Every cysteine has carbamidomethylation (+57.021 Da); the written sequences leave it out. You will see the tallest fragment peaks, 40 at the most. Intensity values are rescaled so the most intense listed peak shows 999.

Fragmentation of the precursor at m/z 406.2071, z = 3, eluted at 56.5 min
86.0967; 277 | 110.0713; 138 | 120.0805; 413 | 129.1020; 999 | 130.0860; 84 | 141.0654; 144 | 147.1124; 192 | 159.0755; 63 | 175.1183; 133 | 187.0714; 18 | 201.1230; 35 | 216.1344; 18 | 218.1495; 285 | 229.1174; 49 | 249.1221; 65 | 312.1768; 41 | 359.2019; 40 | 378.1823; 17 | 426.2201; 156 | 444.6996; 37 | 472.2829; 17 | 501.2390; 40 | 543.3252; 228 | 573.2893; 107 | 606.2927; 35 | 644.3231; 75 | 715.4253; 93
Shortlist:
#1 SKLDEAFNHR (98%)
Monoisotopic mass: 1215.5996 Da
Residues the ladder does not order: S1-K2, D4-E5
Interpreted peaks:
imm(L/I): 86.0967
imm(H): 110.0713
imm(F): 120.0805
y1+: 175.1183
b2+: 216.1344
y2+: 312.1768
y6-H2O++: 378.1823
y3+: 426.2201
y7++: 444.6996
y8++: 501.2390
b5+: 573.2893
b6+: 644.3231

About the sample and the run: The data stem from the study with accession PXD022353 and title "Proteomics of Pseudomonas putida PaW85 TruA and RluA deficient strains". The sample was taken from Pseudomonas putida KT2440. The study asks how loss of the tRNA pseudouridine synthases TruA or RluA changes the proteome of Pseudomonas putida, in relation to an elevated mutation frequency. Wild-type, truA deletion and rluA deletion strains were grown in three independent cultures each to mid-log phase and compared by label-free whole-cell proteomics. Sample conditions: strain: PaW85 (KT2440 isogenic); material: whole cells; genotype: wild type; medium: M9 glucose + casamino acids; time: mid-log phase. The protease here was trypsin. Instrument used: LTQ Orbitrap XL.